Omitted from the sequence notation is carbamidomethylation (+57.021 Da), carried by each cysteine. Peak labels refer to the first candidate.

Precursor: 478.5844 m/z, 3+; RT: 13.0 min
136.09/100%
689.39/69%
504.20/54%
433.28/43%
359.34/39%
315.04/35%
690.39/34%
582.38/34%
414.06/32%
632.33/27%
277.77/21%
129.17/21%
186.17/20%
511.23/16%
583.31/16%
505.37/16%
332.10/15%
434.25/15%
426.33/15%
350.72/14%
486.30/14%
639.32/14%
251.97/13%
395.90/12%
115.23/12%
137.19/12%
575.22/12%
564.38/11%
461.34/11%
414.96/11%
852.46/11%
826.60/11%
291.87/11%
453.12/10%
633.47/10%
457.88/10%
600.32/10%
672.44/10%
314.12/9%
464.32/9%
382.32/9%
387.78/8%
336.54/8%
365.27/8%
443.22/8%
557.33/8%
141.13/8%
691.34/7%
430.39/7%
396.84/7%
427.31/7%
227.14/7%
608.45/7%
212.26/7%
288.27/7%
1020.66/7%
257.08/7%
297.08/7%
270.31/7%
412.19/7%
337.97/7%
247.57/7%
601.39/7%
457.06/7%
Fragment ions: 332.10 -> y3, 433.28 -> y4, 504.20 -> y5, 288.27 -> y6++, 632.33 -> y7, 689.39 -> y8, 852.46 -> y9, 1020.66 -> y11, 639.32 -> y13++, 414.06 -> b4, 511.23 -> b5, 582.38 -> b6, 291.87 -> b6++, 430.39 -> b9++, 186.17 -> y2-H2O, 314.12 -> y3-H2O, 486.30 -> y5-H2O, 557.33 -> y6-H2O, 564.38 -> b6-H2O, 257.08 -> a3, 129.17 -> a2 or y1-H2O, 575.22 -> y6 or y12++, 136.09 -> Imm-Y, 414.96 -> b4 isotope, 434.25 -> y4 isotope, 505.37 -> y5 isotope, 583.31 -> b6 isotope, 633.47 -> y7 isotope, 690.39 -> y8 isotope
Hits:
1) VGKEPAYGGAATQGK (0.99)
Share of listed intensity explained: 63% | Bond coverage: 10 of 14 | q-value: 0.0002 | Observed mass: 1432.731 Da | Residues whose order the peaks leave open: V1-G2, K3-E4, Q13-K15

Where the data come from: Organism of origin: Methylorubrum extorquens PA1. Digestion was done with trypsin. The peptide ions were fragmented by HCD; the mass spectrometer was Orbitrap Fusion. The fragment scans are low resolution (about ±0.5 m/z).